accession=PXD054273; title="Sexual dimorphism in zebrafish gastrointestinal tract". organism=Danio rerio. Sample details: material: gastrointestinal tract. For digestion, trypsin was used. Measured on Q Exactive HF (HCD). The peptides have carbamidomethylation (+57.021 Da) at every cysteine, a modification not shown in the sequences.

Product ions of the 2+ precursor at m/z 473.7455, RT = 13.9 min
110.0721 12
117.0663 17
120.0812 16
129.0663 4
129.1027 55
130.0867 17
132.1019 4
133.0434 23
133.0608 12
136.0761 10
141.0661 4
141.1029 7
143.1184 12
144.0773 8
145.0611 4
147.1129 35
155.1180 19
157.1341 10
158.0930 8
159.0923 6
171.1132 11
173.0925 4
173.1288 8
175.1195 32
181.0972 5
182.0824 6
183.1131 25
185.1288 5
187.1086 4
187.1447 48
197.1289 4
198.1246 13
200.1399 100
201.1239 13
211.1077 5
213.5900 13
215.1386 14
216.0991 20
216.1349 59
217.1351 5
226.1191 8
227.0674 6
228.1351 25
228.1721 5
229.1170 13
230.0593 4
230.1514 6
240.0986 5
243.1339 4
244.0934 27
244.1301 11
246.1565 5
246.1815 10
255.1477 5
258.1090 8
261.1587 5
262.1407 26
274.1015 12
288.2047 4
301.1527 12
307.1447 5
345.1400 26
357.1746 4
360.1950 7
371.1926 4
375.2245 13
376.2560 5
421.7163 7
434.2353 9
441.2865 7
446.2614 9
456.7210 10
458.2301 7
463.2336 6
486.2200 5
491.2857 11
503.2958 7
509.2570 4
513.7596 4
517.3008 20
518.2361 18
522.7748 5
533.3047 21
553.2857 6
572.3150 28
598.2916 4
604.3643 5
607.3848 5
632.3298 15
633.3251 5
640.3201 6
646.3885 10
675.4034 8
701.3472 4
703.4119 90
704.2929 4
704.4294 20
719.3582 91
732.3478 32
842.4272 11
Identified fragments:
129.1027  y1-H2O
130.0867  y1-NH3
147.1129  y1
200.1399  a2
211.1077  b2-NH3
228.1351  b2
244.1301  y2-H2O
258.1090  DAA internal
262.1407  y2
274.1015  SDA internal
345.1400  SDAA internal
371.1926  DAAI internal
375.2245  y3
446.2614  y4
517.3008  y5
632.3298  y6
701.3472  y7-H2O
719.3582  y7
What it could be:
- NLSDAAIDK (near certain)
Formula: C39H67N11O16
Calculated monoisotopic mass: 945.4767 Da
Precursor mass error: -0.3 ppm
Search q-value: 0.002